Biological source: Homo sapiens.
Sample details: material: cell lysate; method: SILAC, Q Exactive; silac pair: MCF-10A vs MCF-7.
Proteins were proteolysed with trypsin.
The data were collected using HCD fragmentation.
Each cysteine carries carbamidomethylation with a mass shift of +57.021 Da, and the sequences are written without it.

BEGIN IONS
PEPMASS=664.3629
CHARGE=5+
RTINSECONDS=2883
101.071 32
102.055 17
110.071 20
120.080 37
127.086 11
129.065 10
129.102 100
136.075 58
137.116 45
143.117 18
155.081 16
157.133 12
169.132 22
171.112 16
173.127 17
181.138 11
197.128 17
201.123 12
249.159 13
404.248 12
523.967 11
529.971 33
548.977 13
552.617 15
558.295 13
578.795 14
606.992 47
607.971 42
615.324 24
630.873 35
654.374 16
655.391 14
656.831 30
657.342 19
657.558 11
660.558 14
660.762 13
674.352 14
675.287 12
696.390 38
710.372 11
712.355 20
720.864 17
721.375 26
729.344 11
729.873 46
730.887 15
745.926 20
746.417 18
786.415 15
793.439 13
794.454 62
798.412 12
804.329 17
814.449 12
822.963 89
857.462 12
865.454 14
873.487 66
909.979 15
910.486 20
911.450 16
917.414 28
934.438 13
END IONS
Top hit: KGDSSAEELKLATQLTGPVMPVRNVYKKEK at M+1 (prob. 90%)
Modified residues: none
Calculated mass: 3315.7861 Da
Share of listed intensity explained: 59%
Backbone bonds with an ion: 12 of 29
Measured neutral mass: 3316.778 Da (M+1 peak)
Peak identities: {"Imm-Q": 101.071, "Imm-E": 102.055, "internal GP-CO": 127.086, "y(1)-H2O": 129.102, "Imm-Y": 136.075, "internal GP": 155.081, "internal PV-CO": 169.132, "internal PV": 197.128, "y(3)": 404.248, "y(13) 3+": 529.971, "y(14) 3+": 548.977, "b(16) 3+": 558.295, "b(12) 2+": 615.324, "y(10) 2+": 630.873, "b(13)-H2O 2+": 656.831, "prec-H2O 5+": 660.558, "prec-NH3 5+": 660.762, "b(7)": 675.287, "y(11) 2+": 696.390, "b(14)-H2O 2+": 720.864, "b(14) 2+": 729.873, "y(12) 2+": 745.926, "b(15) 2+": 786.415, "y(13) 2+": 794.454, "b(8)": 804.329, "y(14)-NH3 2+": 814.449, "y(14) 2+": 822.963, "b(17) 2+": 865.454, "y(15) 2+": 873.487, "b(9)": 917.414}